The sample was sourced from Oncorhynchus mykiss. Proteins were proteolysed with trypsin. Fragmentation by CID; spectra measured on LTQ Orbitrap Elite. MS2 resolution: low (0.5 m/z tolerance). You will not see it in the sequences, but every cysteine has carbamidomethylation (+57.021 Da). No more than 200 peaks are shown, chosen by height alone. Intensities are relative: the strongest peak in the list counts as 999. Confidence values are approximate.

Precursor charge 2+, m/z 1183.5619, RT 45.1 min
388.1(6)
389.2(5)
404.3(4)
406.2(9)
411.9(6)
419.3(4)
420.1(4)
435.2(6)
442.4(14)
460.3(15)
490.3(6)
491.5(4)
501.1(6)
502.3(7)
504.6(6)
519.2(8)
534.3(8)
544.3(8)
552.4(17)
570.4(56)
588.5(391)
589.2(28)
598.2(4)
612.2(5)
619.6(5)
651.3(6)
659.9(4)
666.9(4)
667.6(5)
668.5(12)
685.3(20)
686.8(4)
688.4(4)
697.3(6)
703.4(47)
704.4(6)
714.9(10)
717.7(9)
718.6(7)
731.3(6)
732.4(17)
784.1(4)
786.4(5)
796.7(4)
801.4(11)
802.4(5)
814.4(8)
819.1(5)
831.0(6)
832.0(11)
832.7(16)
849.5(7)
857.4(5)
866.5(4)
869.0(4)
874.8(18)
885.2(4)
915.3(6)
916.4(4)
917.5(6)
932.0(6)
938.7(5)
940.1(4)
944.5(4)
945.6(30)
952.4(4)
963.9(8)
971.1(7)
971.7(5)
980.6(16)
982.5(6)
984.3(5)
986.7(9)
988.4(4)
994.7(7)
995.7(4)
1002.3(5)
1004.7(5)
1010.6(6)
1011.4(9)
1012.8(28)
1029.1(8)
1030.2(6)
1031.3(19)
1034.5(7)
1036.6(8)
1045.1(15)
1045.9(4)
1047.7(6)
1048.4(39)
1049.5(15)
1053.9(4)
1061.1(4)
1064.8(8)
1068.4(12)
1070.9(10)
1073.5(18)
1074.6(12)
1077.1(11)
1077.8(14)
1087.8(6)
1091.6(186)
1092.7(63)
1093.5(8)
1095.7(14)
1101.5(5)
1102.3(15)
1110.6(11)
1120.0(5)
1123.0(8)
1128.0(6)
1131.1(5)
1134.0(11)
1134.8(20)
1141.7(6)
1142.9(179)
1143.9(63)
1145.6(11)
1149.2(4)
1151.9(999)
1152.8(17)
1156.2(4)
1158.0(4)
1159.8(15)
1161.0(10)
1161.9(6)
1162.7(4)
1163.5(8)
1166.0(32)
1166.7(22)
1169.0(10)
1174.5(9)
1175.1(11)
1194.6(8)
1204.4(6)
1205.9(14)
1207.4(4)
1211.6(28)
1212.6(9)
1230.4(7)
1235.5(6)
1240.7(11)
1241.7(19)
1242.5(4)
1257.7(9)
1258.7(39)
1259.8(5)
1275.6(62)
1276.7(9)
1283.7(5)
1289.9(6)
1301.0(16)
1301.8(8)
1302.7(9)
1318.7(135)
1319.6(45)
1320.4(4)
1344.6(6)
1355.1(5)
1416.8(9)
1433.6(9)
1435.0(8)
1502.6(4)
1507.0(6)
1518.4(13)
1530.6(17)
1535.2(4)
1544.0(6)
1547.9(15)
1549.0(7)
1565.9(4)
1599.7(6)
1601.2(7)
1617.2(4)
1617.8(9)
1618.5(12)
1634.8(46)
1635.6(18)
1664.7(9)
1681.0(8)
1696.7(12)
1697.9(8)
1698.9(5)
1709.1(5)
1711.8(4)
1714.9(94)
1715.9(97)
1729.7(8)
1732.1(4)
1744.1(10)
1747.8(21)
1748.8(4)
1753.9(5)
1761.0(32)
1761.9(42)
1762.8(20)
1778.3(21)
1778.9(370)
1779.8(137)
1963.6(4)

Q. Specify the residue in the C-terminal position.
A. Lysine (K)

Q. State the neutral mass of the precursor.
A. 2365.109 Da, which is the difference m/z − 1.00728 multiplied by 2.

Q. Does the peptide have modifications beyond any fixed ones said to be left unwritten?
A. Yes. Modification entry: oxidation on M4.

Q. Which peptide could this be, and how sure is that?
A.
#1 VNEM(+15.99)EISNDNLPYKDPSGSIK [0.99]

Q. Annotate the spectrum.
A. 570.4 = y6-H2O, 588.5 = y6, 703.4 = y7, 704.4 = y7 isotope, 1012.8 = y18 2+, 1048.4 = b9, 1049.5 = b9 isotope, 1091.6 = y10, 1092.7 = y10 isotope, 1258.7 = b11-NH3, 1259.8 = b11-NH3 isotope, 1275.6 = b11, 1276.7 = b11 isotope, 1318.7 = y12, 1319.6 = y12 isotope, 1634.8 = y15, 1747.8 = y16, 1748.8 = y16 isotope, 1761.0 = b15-H2O, 1761.9 = b15-NH3, 1762.8 = b15-NH3 isotope, 1778.9 = b15, 1779.8 = b15 isotope

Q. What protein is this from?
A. Vitellogenin (vtg1, Q92093), residues 1465 to 1485; the same sequence is also encoded elsewhere (other genes: 24).

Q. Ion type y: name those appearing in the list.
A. y6, y7, y10, y12, y15, y16 and y18.

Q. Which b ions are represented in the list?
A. b9, b11 and b15.

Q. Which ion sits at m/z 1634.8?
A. What appears at m/z 1634.8 is y15, namely the last 15 residues (SNDNLPYKDPSGSIK), charge 1+.